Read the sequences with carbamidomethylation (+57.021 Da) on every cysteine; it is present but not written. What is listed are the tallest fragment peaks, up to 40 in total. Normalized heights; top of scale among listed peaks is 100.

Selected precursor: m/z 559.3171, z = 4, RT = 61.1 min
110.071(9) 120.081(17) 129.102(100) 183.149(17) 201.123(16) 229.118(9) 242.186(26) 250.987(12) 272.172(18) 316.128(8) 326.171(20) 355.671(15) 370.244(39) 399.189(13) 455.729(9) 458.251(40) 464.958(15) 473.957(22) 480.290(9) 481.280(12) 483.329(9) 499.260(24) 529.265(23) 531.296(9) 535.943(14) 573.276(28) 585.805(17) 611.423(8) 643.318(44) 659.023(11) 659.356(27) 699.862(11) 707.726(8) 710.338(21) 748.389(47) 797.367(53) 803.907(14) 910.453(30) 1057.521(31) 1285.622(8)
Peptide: LKQLKQPIDIFLSHDWPR (99%)
Mods: none | Molecular formula: C105H164N28O26 | Calculated monoisotopic mass: 2233.2372 Da | Precursor error: +1.0 ppm | Explained intensity: 70% | Backbone bonds with an ion: 16 of 17 | From protein: Lariat debranching enzyme (DBR1, Q9UK59) | Precursor neutral mass: 2233.239 Da | Stretches of unproven order: P17-R18
Ion assignments: 110.071 is H immonium, 120.081 is F immonium, 201.123 is LS internal, 229.118 is ID internal, 242.186 is b2, 272.172 is y2, 326.171 is PID internal, 355.671 is y5++, 370.244 is b3, 399.189 is y6++, 455.729 is y7++, 458.251 is y3, 483.329 is b4, 499.260 is y12+++, 529.265 is y8++, 573.276 is y4, 585.805 is y9++, 611.423 is b5, 643.318 is y10++, 699.862 is y11++, 707.726 is y17+++, 710.338 is y5, 748.389 is y12++, 797.367 is y6, 803.907 is y13-NH3++, 910.453 is y7, 1057.521 is y8, 1285.622 is y10

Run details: The origin of the sample is Homo sapiens. Peptides were generated by digestion with trypsin. Ions fragmented via HCD.